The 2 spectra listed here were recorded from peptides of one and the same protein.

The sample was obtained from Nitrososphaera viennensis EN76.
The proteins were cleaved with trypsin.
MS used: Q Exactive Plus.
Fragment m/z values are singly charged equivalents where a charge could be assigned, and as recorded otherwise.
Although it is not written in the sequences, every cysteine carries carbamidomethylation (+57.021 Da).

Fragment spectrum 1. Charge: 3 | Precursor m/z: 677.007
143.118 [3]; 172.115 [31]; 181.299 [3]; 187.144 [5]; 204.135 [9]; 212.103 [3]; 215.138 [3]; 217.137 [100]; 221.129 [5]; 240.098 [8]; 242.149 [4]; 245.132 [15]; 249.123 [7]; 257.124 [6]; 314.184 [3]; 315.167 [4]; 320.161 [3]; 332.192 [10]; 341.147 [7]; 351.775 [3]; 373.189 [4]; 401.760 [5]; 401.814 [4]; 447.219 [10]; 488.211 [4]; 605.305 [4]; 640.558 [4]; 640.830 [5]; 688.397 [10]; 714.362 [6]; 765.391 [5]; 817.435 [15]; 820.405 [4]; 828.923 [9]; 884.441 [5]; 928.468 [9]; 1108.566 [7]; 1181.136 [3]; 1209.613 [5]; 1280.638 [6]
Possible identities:
  MLQQTFATYQELKDQGK | very strong, 99%
Fragment assignments: 204.135 -> y(2); 217.137 -> a(2); 221.129 -> int TF-CO; 242.149 -> int LQ; 245.132 -> b(2); 249.123 -> int TF; 257.124 -> int QQ; 314.184 -> y(3)-H2O; 315.167 -> y(3)-NH3; 320.161 -> int TFA; 332.192 -> y(3); 373.189 -> b(3); 447.219 -> y(4); 605.305 -> y(10)++; 640.830 -> y(11)++; 688.397 -> y(6); 714.362 -> y(12)++; 817.435 -> y(7); 820.405 -> b(7); 828.923 -> y(14)++; 884.441 -> y(15)-NH3++; 928.468 -> y(8)-NH3; 1108.566 -> y(9); 1209.613 -> y(10); 1280.638 -> y(11)

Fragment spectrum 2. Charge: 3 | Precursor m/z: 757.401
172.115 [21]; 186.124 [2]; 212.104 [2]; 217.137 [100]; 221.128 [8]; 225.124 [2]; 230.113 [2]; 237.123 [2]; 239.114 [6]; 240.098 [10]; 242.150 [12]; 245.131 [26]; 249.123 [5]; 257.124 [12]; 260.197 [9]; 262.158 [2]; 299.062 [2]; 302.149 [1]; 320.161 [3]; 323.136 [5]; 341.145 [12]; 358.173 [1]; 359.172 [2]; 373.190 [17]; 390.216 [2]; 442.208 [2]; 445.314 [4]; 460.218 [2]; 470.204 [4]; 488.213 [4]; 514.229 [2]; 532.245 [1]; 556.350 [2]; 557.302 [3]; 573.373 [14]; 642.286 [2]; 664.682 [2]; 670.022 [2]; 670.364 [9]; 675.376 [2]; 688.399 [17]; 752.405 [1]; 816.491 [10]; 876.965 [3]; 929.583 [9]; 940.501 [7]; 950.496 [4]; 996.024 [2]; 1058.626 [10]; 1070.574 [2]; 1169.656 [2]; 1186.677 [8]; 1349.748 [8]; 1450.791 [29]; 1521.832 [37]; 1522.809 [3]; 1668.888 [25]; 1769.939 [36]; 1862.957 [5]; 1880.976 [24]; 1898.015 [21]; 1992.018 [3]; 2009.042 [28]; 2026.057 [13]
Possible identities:
  MLQQTFATYQELKDQGKIK | very strong, 99%
Fragment assignments: 186.124 -> int GK; 212.104 -> int QT-H2O; 217.137 -> a(2); 221.128 -> int TF-CO; 230.113 -> int QT; 242.150 -> int LQ; 245.131 -> b(2); 249.123 -> int TF; 257.124 -> int QQ; 260.197 -> y(2); 302.149 -> int TFA-H2O; 320.161 -> int TFA; 358.173 -> int QQT; 373.190 -> b(3); 445.314 -> y(4); 556.350 -> y(5)-NH3; 573.373 -> y(5); 675.376 -> y(11)++; 688.399 -> y(6); 752.405 -> y(13)-H2O++; 816.491 -> y(7); 876.965 -> y(15)-NH3++; 929.583 -> y(8); 940.501 -> y(16)-H2O++; 1058.626 -> y(9); 1169.656 -> y(10)-NH3; 1186.677 -> y(10); 1349.748 -> y(11); 1450.791 -> y(12); 1521.832 -> y(13); 1668.888 -> y(14); 1769.939 -> y(15); 1880.976 -> y(16)-NH3; 1898.015 -> y(16); 2009.042 -> y(17)-NH3; 2026.057 -> y(17)

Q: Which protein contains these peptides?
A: Muconolactone isomerase domain-containing protein (NVIE_002010, A0A060HC98).

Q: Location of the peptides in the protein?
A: MLQQTFATYQELKDQGK (52-68), MLQQTFATYQELKDQGKIK (52-70).

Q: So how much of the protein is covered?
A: 13% coverage, from 19 of 142 residues.